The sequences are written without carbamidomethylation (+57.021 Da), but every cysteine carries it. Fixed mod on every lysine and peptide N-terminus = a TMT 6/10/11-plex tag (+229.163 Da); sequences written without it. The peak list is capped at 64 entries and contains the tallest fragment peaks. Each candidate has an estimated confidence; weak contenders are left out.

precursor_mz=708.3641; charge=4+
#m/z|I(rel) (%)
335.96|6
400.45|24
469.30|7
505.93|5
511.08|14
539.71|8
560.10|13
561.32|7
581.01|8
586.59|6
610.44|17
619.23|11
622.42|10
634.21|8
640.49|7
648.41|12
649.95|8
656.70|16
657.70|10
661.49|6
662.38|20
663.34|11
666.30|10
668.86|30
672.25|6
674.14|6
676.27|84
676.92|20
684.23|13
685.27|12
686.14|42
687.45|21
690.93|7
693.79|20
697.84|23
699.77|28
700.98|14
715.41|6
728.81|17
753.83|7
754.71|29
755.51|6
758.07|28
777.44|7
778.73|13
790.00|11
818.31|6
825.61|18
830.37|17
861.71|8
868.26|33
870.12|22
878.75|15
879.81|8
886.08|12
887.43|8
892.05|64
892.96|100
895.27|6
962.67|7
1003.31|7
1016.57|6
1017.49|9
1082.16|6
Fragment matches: 648.41 [y5]; 777.44 [y6 +E]; 686.14 [y11 2+]; 754.71 [y12 2+ +H]; 878.75 [y14 2+ +PE(na)]; 400.45 [b2 +LG]; 962.67 [b7]; 830.37 [y13 2+ or y21 3+]
Plausible peptides:
* LGCPGFTLPEHRPNPEEGGASK + a sodium ion in place of a proton (+21.982 Da) (site open) (confidence 0.90)
Organism: Mus musculus; Measured neutral mass: 2829.427 Da

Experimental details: The study covers Homo sapiens and Mus musculus. Sorted reticulocytes lysed in urea, reduced/alkylated, chloroform-methanol precipitated, Trypsin/LysC digested, TMT labeled, pooled, basic pH reversed-phase fractionated (12 fractions), nanoLC on Accucore C18, Orbitrap Lumos/Ascend with FAIMS in SPS-MS3 mode. Recorded for this sample: material: sorted blood reticulocytes; method: TMT multiplexed, SPS-MS3 with FAIMS; fraction: BPRP fraction 08. Enzyme: trypsin. Acquired with CID fragmentation. Fragment m/z values are accurate only to about 0.5.